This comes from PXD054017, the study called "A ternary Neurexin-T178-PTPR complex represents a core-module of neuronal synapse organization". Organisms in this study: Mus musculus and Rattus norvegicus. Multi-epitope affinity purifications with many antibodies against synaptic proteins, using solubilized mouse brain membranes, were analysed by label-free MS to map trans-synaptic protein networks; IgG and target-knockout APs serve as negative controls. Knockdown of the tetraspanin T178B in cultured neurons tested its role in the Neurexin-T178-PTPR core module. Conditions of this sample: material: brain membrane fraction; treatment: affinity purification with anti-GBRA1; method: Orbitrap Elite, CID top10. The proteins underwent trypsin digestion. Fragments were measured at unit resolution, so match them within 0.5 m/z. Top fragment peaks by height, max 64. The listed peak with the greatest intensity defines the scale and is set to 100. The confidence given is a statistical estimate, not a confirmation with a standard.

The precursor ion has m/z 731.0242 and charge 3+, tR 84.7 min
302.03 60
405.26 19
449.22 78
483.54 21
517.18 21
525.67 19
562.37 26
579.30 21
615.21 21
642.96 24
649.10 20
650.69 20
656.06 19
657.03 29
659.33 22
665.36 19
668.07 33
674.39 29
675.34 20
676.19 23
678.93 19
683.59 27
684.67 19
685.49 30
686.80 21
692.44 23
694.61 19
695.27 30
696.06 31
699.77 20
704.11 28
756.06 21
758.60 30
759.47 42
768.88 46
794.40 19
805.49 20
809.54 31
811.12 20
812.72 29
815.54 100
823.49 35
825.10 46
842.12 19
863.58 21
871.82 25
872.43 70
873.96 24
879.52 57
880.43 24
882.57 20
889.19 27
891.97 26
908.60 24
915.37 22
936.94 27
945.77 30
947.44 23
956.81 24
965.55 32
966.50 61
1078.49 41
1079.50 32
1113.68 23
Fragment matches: 302.03 = y3 +PS(+27.99)A, 449.22 = y4 +F, 562.37 = y5 +I, 879.52 = y8 +GFL, 966.50 = y9 +S, 1113.68 = y10 +F, 405.26 = b3 +IYQ, 692.44 = b6 +GTE, 965.55 = b9 +ADS, 1078.49 = b10 +I, 657.03 = b12(2+) +FS, 685.49 = b13(2+) +G, 815.54 = b15(2+) +FL, 872.43 = b16(2+) +I, 945.77 = b17(2+) +F, 947.44 = b9-H2O, 880.43 = y8 isotope, 1079.50 = b10 isotope
Rank 1: IYQGTEADSIFSGFLIFPS(+27.99)A
Confidence in the match: very likely, 85%
Next best: something unlisted (long shot, 15%)
Error: -0.6 ppm
Matched intensity: 40%
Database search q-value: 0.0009
Measured neutral mass: 2190.051 Da
Order not fixed by the main ion series: I1-Q3, G4-E6, A7-S9, F14-L15, P18-A20